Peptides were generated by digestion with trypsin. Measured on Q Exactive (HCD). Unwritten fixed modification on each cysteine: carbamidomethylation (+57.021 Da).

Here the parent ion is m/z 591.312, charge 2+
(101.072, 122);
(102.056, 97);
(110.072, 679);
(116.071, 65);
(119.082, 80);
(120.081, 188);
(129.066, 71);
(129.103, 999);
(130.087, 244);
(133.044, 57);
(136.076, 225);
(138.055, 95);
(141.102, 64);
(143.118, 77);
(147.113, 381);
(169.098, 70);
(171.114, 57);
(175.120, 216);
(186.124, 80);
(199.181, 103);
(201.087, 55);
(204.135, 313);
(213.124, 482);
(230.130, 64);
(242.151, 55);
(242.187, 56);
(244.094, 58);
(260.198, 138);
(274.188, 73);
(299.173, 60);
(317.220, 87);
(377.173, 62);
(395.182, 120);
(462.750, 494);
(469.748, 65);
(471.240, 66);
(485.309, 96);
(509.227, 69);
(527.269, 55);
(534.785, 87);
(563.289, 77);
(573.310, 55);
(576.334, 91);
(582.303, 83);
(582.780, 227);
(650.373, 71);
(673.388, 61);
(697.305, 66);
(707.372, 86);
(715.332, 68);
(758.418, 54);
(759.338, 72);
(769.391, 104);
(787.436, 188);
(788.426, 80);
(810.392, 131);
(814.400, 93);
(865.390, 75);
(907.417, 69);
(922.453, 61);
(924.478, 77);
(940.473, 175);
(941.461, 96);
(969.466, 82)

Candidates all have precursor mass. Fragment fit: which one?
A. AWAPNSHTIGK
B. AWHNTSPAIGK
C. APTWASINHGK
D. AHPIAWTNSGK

Answer: B
Matching b and y ions: 6 for A, 11 for B, 4 for C and 2 for D.

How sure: 99%
Fragment ions: imm H (110.072) | y1-H2O (129.103) | y1-NH3 (130.087) | y1 (147.113) | y2-H2O (186.124) | y2 (204.135) | a2 (230.130) | AIG internal (242.151) | y3 (317.220) | b3-H2O (377.173) | b3 (395.182) | y9 2+ (462.750) | y5 (485.309) | b4 (509.227) | prec-H2O 2+ (582.303) | y7 (673.388) | b6 (697.305) | y8 (787.436) | b8 (865.390)